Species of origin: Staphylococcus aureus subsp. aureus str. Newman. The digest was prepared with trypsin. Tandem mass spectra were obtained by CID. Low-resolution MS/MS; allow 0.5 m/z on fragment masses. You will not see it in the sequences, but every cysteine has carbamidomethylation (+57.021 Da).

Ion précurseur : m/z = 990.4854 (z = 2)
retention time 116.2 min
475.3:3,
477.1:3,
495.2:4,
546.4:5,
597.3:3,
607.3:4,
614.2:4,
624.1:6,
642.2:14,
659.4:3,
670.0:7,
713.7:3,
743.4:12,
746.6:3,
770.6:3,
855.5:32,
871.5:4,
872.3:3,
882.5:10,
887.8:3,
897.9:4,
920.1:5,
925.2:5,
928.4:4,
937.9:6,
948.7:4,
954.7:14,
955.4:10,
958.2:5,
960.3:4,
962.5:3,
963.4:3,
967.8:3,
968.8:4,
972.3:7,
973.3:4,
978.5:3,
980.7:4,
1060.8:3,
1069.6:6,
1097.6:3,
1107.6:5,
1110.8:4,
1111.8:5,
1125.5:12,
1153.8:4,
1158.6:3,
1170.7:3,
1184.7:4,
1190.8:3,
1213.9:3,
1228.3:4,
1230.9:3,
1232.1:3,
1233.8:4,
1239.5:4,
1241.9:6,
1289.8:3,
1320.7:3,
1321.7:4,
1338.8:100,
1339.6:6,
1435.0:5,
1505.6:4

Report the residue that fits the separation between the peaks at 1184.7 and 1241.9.
Observed 57.2, residue mass 57.0, matched to glycine (G).

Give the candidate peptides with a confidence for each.
SEYDFPGDDVPVIAGSALK (very strong, 99%)

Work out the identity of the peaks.
475.3 = y5, 477.1 = b4-18, 495.2 = b4, 546.4 = y6, 614.2 = a5, 624.1 = b5-18, 642.2 = b5, 659.4 = y7, 743.4 = y15(2+), 855.5 = y9, 882.5 = y17(2+), 954.7 = y10, 1069.6 = y11, 1107.6 = b10-18, 1125.5 = b10, 1184.7 = y12, 1241.9 = y13, 1320.7 = y14-18, 1338.8 = y14, 1339.6 = y14 13C, 1505.6 = b14